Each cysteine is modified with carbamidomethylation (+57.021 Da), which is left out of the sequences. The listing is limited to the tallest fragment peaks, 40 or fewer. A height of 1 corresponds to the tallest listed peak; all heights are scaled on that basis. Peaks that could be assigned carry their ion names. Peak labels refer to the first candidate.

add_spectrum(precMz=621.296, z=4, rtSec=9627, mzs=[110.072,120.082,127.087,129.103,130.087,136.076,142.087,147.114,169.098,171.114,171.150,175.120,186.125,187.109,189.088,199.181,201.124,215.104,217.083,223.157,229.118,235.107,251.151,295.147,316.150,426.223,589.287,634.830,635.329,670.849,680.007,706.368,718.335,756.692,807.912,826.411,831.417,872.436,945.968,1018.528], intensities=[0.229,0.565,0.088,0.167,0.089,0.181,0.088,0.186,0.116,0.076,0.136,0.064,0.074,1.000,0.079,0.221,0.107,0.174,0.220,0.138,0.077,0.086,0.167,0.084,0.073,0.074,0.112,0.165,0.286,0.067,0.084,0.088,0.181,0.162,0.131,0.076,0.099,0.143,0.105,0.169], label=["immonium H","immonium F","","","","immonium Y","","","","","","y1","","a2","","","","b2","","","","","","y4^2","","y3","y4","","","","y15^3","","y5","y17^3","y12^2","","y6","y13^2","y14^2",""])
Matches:
- DVDDFFEHERTFLLEYHNR, 99%
Modifications: none
Calculated mass: 2481.1349 Da
Taxon: Homo sapiens
Stretches of unproven order: D1-V2, H8-L13, H17-N18

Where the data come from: Sample source (organism): Homo sapiens. Digestion protease: trypsin. MS2 fragmentation method: HCD.